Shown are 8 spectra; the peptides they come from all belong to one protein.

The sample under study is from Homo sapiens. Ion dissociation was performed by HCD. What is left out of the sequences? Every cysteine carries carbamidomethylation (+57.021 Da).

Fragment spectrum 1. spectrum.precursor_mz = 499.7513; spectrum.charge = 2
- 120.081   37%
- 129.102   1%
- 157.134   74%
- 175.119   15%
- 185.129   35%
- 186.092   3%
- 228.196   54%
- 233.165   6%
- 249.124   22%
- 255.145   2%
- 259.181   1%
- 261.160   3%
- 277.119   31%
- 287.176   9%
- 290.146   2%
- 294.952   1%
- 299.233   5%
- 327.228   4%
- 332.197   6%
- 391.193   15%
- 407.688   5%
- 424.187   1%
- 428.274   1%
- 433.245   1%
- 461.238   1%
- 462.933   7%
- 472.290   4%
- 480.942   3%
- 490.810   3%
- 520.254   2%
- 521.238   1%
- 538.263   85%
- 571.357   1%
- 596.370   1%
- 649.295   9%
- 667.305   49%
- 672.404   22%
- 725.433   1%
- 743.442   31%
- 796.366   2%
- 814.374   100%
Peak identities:
F immonium	120.081
a2	157.134
y1	175.119
b2	185.129
internal LF-CO	233.165
internal FT	249.124
internal LF	261.160
internal FE	277.119
y2	290.146
b3	332.197
y3	391.193
y6(2+)	407.688
internal FEF	424.187
a4	433.245
b4	461.238
y4-H2O	520.254
y4-NH3	521.238
y4	538.263
y5-H2O	649.295
y5	667.305
y6-H2O	796.366
y6	814.374
Sequences that fit:
1. ALFEFTDR | secure, 99%

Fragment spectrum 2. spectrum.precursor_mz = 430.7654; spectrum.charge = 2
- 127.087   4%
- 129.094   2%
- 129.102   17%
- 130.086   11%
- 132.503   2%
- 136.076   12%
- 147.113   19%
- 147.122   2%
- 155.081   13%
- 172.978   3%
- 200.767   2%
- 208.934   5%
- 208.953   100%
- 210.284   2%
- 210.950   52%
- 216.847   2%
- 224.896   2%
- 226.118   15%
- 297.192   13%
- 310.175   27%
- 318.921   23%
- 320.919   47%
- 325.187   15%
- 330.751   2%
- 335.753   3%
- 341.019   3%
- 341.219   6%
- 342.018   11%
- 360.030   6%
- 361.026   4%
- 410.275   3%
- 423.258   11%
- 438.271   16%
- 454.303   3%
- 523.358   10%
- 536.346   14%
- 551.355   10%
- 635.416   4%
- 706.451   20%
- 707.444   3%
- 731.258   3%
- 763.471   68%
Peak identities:
a2	127.087
y1-H2O	129.102
y1-NH3	130.086
Y immonium	136.076
y1	147.113
b2	155.081
b3	226.118
a4	297.192
y2	310.175
b4	325.187
internal GAVL	341.219
a5	410.275
y3	423.258
b5	438.271
a6	523.358
y4	536.346
b6	551.355
y5	635.416
y6	706.451
y7	763.471
Sequences that fit:
1. PGAVLLYK | secure, 99%

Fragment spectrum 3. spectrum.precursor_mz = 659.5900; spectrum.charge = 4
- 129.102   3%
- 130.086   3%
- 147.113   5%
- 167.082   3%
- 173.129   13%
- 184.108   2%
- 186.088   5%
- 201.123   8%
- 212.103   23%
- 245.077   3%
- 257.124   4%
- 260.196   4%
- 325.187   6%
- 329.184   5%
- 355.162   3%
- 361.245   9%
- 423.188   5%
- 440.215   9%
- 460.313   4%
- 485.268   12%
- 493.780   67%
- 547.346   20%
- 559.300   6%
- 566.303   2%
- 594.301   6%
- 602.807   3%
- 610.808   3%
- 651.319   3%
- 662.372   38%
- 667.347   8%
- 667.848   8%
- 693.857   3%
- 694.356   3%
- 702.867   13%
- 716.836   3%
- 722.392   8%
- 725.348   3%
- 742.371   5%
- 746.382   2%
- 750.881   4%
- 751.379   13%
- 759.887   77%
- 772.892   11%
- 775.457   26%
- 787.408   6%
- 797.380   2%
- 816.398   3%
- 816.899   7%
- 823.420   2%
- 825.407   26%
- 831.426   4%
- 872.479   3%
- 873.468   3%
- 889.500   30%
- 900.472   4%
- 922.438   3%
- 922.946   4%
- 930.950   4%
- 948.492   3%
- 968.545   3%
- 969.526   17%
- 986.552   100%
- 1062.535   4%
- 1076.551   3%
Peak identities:
y1-H2O	129.102
y1-NH3	130.086
y1	147.113
a2	173.129
internal PN-CO	184.108
internal QG	186.088
b2	201.123
internal PN	212.103
internal QQ	257.124
y2	260.196
internal PNL	325.187
b3	329.184
internal PEQ	355.162
y3	361.245
b4-NH3	440.215
y4	460.313
y9-NH3(2+)	485.268
y9(2+)	493.780
y5	547.346
y10(2+)	559.300
a5	566.303
b5	594.301
b11(2+)	610.808
y6	662.372
b12(2+)	667.347
b12(2+) M+1	667.848
b13-H2O(2+)	693.857
b13-NH3(2+)	694.356
b13(2+)	702.867
b6	722.392
b14-H2O(2+)	750.881
b14-NH3(2+)	751.379
b14(2+)	759.887
y7	775.457
b15-H2O(2+)	816.398
b15-NH3(2+)	816.899
b15(2+)	825.407
y8-NH3	872.479
y8	889.500
b17-NH3(2+)	922.438
b17-NH3(2+) M+1	922.946
b17(2+)	930.950
b8	948.492
y9-H2O	968.545
y9-NH3	969.526
y9	986.552
b9	1076.551
Sequences that fit:
1. TVQQHKPEQGSLANMPNLDSVTLK | probable, 90%

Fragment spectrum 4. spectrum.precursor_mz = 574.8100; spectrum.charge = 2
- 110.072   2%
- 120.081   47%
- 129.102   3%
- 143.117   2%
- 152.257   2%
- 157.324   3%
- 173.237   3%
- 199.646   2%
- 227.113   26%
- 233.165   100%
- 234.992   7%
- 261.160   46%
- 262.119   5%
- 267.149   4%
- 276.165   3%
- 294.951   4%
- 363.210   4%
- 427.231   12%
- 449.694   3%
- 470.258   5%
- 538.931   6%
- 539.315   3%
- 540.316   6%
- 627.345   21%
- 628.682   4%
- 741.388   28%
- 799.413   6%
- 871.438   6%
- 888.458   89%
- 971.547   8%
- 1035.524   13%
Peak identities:
H immonium	110.072
F immonium	120.081
y2	227.113
a2	233.165
b2	261.160
internal FN	262.119
y4	427.231
y5	540.316
y6	627.345
y7	741.388
y8-NH3	871.438
y8	888.458
y9	1035.524
Sequences that fit:
1. IFFNSLSLHA | secure, 99%

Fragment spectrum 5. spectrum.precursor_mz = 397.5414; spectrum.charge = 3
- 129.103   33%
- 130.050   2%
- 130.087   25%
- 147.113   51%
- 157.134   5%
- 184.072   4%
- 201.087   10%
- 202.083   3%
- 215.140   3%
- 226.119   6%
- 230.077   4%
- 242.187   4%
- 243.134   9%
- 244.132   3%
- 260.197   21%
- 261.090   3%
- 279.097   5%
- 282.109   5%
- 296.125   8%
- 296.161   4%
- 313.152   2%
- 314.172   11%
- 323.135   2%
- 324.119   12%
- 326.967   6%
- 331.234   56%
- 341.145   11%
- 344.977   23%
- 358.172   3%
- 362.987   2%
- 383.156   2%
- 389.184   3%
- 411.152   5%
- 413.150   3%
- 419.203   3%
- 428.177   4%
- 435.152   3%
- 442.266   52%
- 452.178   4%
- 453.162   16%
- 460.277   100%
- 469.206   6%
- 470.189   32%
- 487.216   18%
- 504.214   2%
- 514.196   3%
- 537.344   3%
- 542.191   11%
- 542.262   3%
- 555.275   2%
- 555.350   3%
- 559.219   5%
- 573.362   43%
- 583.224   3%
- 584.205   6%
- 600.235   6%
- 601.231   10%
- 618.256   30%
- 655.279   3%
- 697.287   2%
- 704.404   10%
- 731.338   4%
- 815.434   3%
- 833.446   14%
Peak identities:
y1-H2O	129.103
y1-NH3	130.087
y1	147.113
internal EA	201.087
a2	202.083
internal LE-CO	215.140
b2	230.077
y2-H2O	242.187
internal LE	243.134
internal DK	244.132
y2	260.197
internal EM	261.090
internal LEA-H2O	296.161
internal LEA	314.172
y3	331.234
b3-NH3	341.145
b3	358.172
internal KEM	389.184
y4-H2O	442.266
y4	460.277
b4-H2O	469.206
b4-NH3	470.189
b4	487.216
internal DKEM	504.214
y5-H2O	555.350
y5	573.362
b5-NH3	601.231
b5	618.256
y6	704.404
b6	731.338
y7-H2O	815.434
y7	833.446
Sequences that fit:
1. NDKEMLEALK | secure, 99%

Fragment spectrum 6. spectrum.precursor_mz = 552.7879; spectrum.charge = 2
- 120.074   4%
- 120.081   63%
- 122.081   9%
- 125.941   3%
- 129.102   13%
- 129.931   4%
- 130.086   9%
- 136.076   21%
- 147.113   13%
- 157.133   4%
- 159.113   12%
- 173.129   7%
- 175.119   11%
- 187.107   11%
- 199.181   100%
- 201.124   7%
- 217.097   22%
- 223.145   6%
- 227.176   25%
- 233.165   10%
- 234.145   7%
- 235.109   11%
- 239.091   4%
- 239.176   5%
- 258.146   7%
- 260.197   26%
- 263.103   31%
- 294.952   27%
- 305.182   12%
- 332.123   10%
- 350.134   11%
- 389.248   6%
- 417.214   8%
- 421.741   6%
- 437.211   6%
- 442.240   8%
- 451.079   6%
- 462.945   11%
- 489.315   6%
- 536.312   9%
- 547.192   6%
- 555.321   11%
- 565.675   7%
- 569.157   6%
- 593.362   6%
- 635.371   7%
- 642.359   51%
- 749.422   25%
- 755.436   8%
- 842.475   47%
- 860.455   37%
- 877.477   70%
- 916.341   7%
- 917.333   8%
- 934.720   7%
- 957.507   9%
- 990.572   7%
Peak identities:
F immonium	120.081
y1-H2O	129.102
y1-NH3	130.086
y1	147.113
y2	234.145
a2	235.109
b2	263.103
y3	305.182
b3-H2O	332.123
b3	350.134
y8(2+)	421.741
y4	442.240
y5	555.321
y6	642.359
y7	755.436
y8	842.475
y9	957.507
Sequences that fit:
1. FN[Deamidated]SLSLHASK | secure, 99%

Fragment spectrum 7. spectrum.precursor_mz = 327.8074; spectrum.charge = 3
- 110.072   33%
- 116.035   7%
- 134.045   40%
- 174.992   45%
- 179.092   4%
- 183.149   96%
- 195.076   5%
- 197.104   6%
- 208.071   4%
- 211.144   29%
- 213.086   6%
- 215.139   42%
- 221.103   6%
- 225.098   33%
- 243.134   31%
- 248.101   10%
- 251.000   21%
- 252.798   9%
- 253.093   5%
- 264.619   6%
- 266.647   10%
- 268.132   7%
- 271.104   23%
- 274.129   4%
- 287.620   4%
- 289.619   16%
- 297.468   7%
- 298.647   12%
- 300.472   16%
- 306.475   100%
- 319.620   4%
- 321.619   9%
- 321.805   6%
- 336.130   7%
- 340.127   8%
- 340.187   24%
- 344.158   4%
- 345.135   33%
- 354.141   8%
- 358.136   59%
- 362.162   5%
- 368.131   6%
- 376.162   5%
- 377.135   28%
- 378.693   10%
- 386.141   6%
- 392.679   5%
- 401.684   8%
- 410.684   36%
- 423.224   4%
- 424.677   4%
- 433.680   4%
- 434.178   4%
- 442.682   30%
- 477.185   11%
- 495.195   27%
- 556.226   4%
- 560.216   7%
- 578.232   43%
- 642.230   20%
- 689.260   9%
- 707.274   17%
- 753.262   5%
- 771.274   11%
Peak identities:
H immonium	110.072
y1-H2O	116.035
y1	134.045
a2	183.149
internal HS-CO	197.104
b2	211.144
internal IE-CO	215.139
internal HS	225.098
internal IE	243.134
y4(2+)	248.101
y2-H2O	253.093
y2	271.104
y5-CH4SO(2+)	289.619
p-CH4SO(3+)	306.475
y5(2+)	321.619
p-H2O(3+)	321.805
y3-H2O	340.127
b3	340.187
y6-CH4SO(2+)	354.141
y3	358.136
y6-H2O(2+)	377.135
y6(2+)	386.141
y7-CH4SO(2+)	410.684
b4-CH4SO	423.224
y7-H2O(2+)	433.680
y7-H2O(2+) M+1	434.178
y7(2+)	442.682
y4-H2O	477.185
y4	495.195
y5-CH4SO	578.232
y5	642.230
y6-CH4SO	707.274
y6-H2O	753.262
y6	771.274
Sequences that fit:
1. PIEM[Oxidation]HSHD | secure, 99%

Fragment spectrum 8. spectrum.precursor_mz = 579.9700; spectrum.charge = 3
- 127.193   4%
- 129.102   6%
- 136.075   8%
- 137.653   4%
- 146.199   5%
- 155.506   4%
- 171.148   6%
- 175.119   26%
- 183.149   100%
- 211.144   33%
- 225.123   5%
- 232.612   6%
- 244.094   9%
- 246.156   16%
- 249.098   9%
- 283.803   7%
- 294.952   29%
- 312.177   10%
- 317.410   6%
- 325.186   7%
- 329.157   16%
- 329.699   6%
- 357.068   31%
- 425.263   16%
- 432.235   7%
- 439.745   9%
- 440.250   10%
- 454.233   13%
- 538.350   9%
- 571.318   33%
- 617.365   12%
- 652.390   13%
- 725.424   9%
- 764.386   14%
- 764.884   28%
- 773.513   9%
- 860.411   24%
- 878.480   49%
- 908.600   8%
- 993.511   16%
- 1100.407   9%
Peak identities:
Y immonium	136.075
y1	175.119
a2	183.149
b2	211.144
internal NE	244.094
y2	312.177
b3	325.186
y3	425.263
y7(2+)	439.745
b4	454.233
y4	538.350
y5	652.390
y12(2+)	764.386
b7	860.411
y7	878.480
y8	993.511
Sequences that fit:
1. PINEYKDPENILHR | secure, 99%

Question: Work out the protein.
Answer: Conserved oligomeric Golgi complex subunit 6 (COG6, Q9Y2V7).

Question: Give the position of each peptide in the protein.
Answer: NDKEMLEALK (49-58), PIEMHSHD (296-303), PGAVLLYK (369-376), IFFNSLSLHA (413-422), FNSLSLHASK (415-424), ALFEFTDR (513-520), TVQQHKPEQGSLANMPNLDSVTLK (556-579), PINEYKDPENILHR (634-647).

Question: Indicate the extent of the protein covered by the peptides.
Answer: Coverage by residue: 84 of 657 (13%).